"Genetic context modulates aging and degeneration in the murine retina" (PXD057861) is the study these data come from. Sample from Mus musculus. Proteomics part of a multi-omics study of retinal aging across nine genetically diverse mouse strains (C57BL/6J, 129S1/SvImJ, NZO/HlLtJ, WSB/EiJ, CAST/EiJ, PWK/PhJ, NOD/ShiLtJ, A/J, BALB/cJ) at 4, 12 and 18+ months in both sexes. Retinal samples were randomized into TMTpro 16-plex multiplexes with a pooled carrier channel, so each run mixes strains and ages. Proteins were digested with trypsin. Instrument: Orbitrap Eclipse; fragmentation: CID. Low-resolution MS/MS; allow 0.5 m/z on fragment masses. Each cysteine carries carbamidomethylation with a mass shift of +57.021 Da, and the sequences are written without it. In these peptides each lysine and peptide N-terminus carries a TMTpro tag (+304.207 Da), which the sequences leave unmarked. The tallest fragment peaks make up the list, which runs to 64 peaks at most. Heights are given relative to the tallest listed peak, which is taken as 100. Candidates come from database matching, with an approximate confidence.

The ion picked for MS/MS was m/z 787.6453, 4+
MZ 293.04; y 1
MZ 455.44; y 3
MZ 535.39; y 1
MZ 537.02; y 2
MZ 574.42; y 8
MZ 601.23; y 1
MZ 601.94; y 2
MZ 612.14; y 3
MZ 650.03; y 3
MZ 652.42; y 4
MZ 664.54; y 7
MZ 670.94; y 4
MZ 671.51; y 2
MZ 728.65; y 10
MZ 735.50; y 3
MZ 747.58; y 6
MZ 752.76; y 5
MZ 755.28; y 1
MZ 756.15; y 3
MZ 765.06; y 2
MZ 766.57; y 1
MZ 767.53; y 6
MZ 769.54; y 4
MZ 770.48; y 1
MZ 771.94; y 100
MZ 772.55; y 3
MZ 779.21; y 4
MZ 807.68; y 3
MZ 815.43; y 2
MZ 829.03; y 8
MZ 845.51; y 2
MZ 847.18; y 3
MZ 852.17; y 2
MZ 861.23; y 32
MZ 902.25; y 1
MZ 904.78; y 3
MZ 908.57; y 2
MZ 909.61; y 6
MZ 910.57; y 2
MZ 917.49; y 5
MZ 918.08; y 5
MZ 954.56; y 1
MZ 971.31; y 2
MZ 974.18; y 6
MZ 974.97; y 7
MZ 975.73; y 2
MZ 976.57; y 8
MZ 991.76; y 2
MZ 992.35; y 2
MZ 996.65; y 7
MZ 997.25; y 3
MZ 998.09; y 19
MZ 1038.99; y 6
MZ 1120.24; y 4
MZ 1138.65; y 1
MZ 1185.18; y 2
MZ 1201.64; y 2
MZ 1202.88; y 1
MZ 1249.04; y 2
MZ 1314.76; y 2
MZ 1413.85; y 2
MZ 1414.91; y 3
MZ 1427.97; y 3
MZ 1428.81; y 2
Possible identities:
* M(+15.99)SIQEYELIHQDKEDESCLR: 99%
PTMs: oxidation on M1 | Cleavages seen: 8 of 19 | Species: Mus musculus
What each peak is:
664.54 → y5
670.94 → y8++
728.65 → y9++
861.23 → y11++
574.42 → y11+++
917.49 → y12++
974.18 → y13++
1120.24 → y15++
652.42 → b3
909.61 → b5
1201.64 → b7
1427.97 → b9
847.18 → b11++
904.78 → b12++
829.03 → b15+++
910.57 → b5 isotope
1428.81 → b9 isotope